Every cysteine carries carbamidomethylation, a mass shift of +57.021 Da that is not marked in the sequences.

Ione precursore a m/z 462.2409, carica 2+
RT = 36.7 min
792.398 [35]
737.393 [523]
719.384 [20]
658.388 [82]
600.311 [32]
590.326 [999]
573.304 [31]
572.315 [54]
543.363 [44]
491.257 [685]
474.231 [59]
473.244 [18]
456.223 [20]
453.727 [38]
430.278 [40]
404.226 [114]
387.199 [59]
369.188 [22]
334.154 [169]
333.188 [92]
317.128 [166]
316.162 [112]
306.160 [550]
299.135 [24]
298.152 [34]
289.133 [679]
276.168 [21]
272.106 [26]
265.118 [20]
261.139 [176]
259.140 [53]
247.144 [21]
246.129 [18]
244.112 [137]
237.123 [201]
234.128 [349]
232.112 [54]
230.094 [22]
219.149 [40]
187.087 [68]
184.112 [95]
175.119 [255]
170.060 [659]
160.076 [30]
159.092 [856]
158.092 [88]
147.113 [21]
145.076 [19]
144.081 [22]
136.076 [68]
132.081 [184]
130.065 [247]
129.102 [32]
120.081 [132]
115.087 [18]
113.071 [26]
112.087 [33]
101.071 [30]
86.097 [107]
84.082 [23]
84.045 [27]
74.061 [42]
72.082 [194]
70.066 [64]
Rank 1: WFVSAGTR, probability 99%
Modifications: none
Elemental formula: C43H62N12O11
Calculated monoisotopic mass: 922.4661 Da
Precursor mass error: +1.2 ppm
Intensity explained: 57%
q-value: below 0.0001
Order not shown by the fragments: none
Identified fragments: y1 175.12 | y2 276.17 | y3 333.19 | y4 404.23 | y5 491.26 | y6 590.33 | y7 737.39 | b2 334.15 | y1-NH3 158.09 | y2-NH3 259.14 | y3-NH3 316.16 | y4-NH3 387.20 | y5-H2O 473.24 | y5-NH3 474.23 | y6-H2O 572.32 | y6-NH3 573.30 | y7-H2O 719.38 | a2 306.16 | precursor-NH3++ 453.73 | internal FV-CO 219.15 | internal FV 247.14 | V immonium 72.08 | T immonium 74.06 | R-NH3 immonium 112.09 | F immonium 120.08 | W immonium 159.09

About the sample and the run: Species sampled: Phaeodactylum tricornutum. The proteins underwent trypsin digestion. Mass spectrometer: Q Exactive Plus.